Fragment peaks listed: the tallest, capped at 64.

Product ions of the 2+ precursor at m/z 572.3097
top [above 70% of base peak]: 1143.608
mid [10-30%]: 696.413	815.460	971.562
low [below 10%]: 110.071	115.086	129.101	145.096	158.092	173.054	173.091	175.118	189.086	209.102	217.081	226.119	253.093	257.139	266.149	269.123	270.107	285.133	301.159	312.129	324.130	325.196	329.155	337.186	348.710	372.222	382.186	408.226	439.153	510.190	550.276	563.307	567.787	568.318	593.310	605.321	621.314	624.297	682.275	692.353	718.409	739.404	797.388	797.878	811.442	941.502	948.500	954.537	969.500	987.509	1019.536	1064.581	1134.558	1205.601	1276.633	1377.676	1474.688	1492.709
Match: GDRPLSLTER
Match confidence: confident
Modified residues: none | Formula: C47H82N16O17 | Calculated mass: 1142.6044 Da | Intensity explained: 49% | Precursor neutral mass: 1142.605 Da | Order not fixed by the main ion series: G1-D2, S6-L7, T8-E9
Assignments: 158.092 -> y(1)-NH3, 173.054 -> b(2), 175.118 -> y(1), 301.159 -> a(3), 312.129 -> b(3)-NH3, 329.155 -> b(3), 563.307 -> p-H2O²⁺, 605.321 -> y(5), 718.409 -> y(6), 739.404 -> b(7), 815.460 -> y(7), 941.502 -> a(9), 954.537 -> y(8)-NH3, 969.500 -> b(9), 971.562 -> y(8), 1143.608 -> p

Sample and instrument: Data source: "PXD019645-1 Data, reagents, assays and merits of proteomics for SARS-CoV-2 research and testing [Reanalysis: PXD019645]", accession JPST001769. Digest: trypsin. Data acquired on Orbitrap Fusion Lumos.